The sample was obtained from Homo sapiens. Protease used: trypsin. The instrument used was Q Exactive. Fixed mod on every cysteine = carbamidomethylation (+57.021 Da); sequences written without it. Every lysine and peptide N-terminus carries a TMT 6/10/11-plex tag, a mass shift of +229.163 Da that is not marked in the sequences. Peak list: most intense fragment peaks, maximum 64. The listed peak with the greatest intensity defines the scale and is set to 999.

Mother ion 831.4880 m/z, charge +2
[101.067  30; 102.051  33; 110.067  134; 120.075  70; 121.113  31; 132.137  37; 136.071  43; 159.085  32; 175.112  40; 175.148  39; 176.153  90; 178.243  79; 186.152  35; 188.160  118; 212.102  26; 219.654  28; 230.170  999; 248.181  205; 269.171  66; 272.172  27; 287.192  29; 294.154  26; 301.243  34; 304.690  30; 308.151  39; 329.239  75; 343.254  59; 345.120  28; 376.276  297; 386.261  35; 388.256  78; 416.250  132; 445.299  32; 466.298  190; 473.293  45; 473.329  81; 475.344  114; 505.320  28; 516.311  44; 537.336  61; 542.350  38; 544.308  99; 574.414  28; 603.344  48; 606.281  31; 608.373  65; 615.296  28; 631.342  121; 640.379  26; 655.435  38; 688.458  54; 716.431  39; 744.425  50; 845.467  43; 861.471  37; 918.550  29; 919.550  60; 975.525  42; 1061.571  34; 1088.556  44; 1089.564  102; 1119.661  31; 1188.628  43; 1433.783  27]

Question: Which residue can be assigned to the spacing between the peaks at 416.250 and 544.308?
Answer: The interval measures 128.058 and matches glutamine (Q), residue mass 128.059.

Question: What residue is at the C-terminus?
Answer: Lysine (K)

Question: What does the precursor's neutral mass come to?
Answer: Take the m/z, subtract 1.00728, multiply what remains by 2, and you get 1660.961 Da.

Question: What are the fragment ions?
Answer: y(1) +K (376.276), y(2) +V (475.344), y(3) +V (574.414), y(4) +N (688.458), y(6) +TE (918.550), b(1) +W (416.250), b(2) +Q (544.308), b(3) +S (631.342), b(4) +I (744.425), b(5) +T (845.467), b(7) +EN (1088.556), a(1) (388.256), a(3) (603.344), a(4) (716.431), intact tag (230.170)

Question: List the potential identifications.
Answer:
- WQSITENVVK | very high, 99%

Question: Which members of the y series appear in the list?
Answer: y1, y2, y3, y4 and y6.

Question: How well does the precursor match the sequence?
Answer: m/z calculated: 831.4850. Resulting error: +3.6 ppm.

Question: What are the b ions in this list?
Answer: b1, b2, b3, b4, b5 and b7.

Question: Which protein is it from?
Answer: Serine/threonine-protein kinase SMG1 (SMG1, Q96Q15), residues 1313 to 1322.